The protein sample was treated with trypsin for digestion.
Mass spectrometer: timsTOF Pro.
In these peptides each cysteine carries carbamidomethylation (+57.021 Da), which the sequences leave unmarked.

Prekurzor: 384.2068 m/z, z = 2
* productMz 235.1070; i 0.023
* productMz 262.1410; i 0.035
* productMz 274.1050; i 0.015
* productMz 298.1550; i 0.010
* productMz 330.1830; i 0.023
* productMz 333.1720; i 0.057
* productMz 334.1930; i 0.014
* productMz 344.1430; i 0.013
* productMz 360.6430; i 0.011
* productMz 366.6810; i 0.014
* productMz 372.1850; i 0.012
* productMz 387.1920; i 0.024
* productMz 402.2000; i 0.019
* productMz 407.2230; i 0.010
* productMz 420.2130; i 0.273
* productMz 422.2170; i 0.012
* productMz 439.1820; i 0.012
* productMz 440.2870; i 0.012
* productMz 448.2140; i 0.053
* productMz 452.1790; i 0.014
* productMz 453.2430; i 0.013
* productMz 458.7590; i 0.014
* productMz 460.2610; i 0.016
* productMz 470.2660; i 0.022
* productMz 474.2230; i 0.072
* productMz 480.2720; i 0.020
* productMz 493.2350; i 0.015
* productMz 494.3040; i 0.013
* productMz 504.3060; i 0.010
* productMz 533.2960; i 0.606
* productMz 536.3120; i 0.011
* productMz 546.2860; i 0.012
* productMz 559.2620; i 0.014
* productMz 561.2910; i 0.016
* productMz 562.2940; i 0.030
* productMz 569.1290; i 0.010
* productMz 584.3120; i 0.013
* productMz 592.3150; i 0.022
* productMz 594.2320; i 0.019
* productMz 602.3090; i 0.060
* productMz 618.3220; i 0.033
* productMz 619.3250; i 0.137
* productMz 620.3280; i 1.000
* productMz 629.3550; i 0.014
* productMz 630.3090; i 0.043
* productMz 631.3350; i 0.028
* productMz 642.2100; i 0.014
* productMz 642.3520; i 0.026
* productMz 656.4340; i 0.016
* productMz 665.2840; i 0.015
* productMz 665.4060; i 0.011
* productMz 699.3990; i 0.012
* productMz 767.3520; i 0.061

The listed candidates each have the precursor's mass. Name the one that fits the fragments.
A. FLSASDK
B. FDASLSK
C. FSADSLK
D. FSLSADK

Choice D, FSLSADK. The number of matched b and y ions is 3 for A, 1 for B, 3 for C and 6 for D.

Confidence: very likely, 90%
Ions assigned: 235.11 = b2, 262.14 = y2, 274.11 = int. SAD, 330.18 = b3-H2O, 333.17 = y3, 387.19 = int. LSAD, 402.20 = y4-H2O, 420.21 = y4, 533.30 = y5, 602.31 = y6-H2O, 620.33 = y6